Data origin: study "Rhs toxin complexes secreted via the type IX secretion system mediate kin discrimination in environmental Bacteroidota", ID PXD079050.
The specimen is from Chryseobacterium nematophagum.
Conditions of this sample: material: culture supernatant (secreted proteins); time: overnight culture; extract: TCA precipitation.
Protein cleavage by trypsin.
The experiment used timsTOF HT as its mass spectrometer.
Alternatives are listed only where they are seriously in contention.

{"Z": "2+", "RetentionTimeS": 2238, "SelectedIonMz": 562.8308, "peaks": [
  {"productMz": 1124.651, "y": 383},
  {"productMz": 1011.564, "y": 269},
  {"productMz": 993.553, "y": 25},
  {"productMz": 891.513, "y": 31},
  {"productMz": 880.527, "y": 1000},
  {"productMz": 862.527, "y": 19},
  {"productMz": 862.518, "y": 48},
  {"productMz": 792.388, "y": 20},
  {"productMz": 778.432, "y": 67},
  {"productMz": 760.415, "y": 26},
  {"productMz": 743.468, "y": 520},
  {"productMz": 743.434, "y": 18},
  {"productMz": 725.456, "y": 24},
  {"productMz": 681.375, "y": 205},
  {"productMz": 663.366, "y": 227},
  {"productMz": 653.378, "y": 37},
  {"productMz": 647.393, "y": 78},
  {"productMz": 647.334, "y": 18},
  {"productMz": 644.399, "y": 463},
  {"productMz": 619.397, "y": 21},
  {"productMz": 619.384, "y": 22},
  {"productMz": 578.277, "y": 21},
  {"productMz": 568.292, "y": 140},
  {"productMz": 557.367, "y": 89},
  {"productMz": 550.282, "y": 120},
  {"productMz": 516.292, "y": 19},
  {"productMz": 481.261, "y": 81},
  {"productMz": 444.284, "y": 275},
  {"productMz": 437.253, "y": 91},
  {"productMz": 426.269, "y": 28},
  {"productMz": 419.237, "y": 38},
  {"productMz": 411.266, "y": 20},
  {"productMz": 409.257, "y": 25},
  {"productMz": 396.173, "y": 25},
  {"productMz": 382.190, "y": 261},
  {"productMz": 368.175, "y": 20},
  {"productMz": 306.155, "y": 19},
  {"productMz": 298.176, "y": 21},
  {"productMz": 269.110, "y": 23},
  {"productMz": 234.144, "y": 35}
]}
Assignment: IMHVSLPISK, probability 0.99
Formula: C51H89N13O13S
Mass error: +4.2 ppm
Share of listed intensity explained: 92%
Bond coverage: 8 of 9
Precursor neutral mass: 1123.647 Da
Order not shown by the fragments: S9-K10
Marked peaks: 234.144 (y2+); 298.176 (internal SLP); 368.175 (internal MHV); 382.190 (b3+); 426.269 (y4-H2O+); 437.253 (b8-H2O++); 444.284 (y4+); 481.261 (b4+); 550.282 (b5-H2O+); 557.367 (y5+); 568.292 (b5+); 644.399 (y6+); 653.378 (a6+); 663.366 (b6-H2O+); 681.375 (b6+); 725.456 (y7-H2O+); 743.468 (y7+); 760.415 (b7-H2O+); 778.432 (b7+); 862.518 (y8-H2O+); 880.527 (y8+); 891.513 (b8+); 993.553 (y9-H2O+); 1011.564 (y9+); 1124.651 (p+)